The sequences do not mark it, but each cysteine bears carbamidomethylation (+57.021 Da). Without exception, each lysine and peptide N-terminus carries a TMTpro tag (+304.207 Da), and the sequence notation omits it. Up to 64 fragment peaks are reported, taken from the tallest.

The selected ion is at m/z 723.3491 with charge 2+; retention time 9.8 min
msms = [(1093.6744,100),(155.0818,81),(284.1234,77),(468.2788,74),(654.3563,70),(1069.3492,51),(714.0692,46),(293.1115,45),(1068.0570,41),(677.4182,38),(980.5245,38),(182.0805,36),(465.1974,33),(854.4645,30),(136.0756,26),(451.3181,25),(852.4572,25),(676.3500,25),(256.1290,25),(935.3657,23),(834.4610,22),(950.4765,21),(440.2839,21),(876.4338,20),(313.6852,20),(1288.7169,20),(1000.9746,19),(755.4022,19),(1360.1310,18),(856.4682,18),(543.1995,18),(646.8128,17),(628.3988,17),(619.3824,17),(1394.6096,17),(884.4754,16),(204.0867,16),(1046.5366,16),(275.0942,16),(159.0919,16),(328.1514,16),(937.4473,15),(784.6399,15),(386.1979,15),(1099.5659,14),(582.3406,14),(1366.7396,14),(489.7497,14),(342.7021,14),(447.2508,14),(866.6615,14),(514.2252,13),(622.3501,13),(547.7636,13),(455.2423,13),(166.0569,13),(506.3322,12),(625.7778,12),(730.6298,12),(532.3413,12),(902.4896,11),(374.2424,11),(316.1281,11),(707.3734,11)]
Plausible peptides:
- YWPTEPGEY (98%)
Formula: C63[13C]7H93N11[15N]2O20
Error: +0.1 ppm
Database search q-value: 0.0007
Source protein: Filamin-C (FLNC, Q14315)
Residues: 630-638
Organism: Homo sapiens
Observed mass: 1444.684 Da
Residues the ladder does not order: P3-T4, P6-E8
Peak labels: 136.0756: imm(Y), 159.0919: imm(W), 182.0805: y1, 284.1234: internal EPG, 293.1115: y2-H2O, 328.1514: internal PTE, 440.2839: a1, 465.1974: y4, 468.2788: b1, 514.2252: internal WPTE, 654.3563: b2, 852.4572: b4

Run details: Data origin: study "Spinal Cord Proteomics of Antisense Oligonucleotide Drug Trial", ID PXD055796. The sample material stems from Homo sapiens. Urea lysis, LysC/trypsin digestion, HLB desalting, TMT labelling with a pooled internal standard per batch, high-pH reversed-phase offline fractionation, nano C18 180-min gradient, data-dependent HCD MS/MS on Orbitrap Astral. Conditions of this sample: run type: fraction series; material: spinal cord tissue; extract: high-pH reversed-phase peptide fraction; fraction: 62. The protein sample was treated with trypsin for digestion. Data were collected with HCD fragmentation on Orbitrap Astral.